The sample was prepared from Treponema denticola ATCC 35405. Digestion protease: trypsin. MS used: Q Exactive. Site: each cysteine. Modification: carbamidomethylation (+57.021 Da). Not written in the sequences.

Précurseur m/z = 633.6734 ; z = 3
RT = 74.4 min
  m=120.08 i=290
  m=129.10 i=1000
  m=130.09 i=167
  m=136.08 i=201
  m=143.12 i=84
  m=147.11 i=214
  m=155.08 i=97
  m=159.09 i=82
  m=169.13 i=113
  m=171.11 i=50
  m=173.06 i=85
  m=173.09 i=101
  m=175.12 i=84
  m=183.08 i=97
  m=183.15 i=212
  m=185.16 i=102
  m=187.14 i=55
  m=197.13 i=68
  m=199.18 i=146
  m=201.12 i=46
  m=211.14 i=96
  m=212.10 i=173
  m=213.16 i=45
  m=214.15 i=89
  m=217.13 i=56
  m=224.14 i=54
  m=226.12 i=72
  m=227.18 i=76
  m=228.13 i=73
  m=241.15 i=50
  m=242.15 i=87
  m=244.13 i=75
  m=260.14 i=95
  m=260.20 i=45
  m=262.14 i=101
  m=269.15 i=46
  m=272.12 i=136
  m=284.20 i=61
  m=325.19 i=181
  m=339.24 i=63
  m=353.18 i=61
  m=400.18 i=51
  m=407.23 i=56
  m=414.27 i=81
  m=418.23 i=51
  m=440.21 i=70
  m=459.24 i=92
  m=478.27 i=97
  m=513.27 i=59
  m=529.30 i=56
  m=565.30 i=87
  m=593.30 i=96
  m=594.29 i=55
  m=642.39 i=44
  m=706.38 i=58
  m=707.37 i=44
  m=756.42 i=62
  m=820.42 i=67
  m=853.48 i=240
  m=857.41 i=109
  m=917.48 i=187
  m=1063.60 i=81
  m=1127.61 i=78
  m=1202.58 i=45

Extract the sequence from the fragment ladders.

From precursor m/z 633.6734 and charge 3+, the neutral mass comes to 1897.998 Da.

The y ions, taken from the C-terminus, build up from water plus a proton (19.018):
y1 147.11: +128.09 = K
y2 260.20: +113.09 = L/I
y3 407.23: +147.03 = M(+15.99)
y4 478.27: +71.04 = A
y5 593.30: +115.03 = D
y6 706.38: +113.08 = L/I
y7 820.42: +114.04 = N
y8 917.48: +97.06 = P
y10 1127.61: +210.13 = tentatively L/I + P, order unknown
Beyond the last y ion, up to the whole peptide (MH+): 771.40 = a stretch that the mass alone does not identify

From a start of one proton (1.007), the b ions read from the N-terminal end:
b2 173.06: +172.05 = tentatively D + G, order unknown
b3 272.12: +99.06 = V
b4 400.18: +128.06 = Q
b5 513.27: +113.09 = L/I

Joining the ladders at b 513.27 and y 1127.61: 259.13 = tentatively K + M, order unknown

Result: [gap 172.05]VQL[gap 259.13][gap 210.13]PNLDAM[Oxidation]LK, incomplete where a mass is shown. L is written for L/I.

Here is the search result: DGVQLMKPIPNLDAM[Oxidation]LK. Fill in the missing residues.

DG weighs 172.048, for the gap of 172.05.
MK weighs 259.135, for the gap of 259.13.
PI weighs 210.137, for the gap of 210.13.
Peptide mass: 1898.001 Da (calculated).

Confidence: 0.99
Matched peaks: 129.10 [y(1)-H2O+] | 130.09 [y(1)-NH3+] | 147.11 [y(1)+] | 173.06 [b(2)+] | 244.13 [a(3)+] | 260.20 [y(2)+] | 272.12 [b(3)+] | 325.19 [int IPN] | 339.24 [int KPI] | 400.18 [b(4)+] | 407.23 [y(3)+] | 414.27 [y(4)-CH4SO+] | 440.21 [int PNLD] | 459.24 [y(8)++] | 478.27 [y(4)+] | 513.27 [b(5)+] | 529.30 [y(5)-CH4SO+] | 593.30 [y(5)+] | 706.38 [y(6)+] | 820.42 [y(7)+] | 853.48 [y(8)-CH4SO+] | 917.48 [y(8)+] | 1127.61 [y(10)+]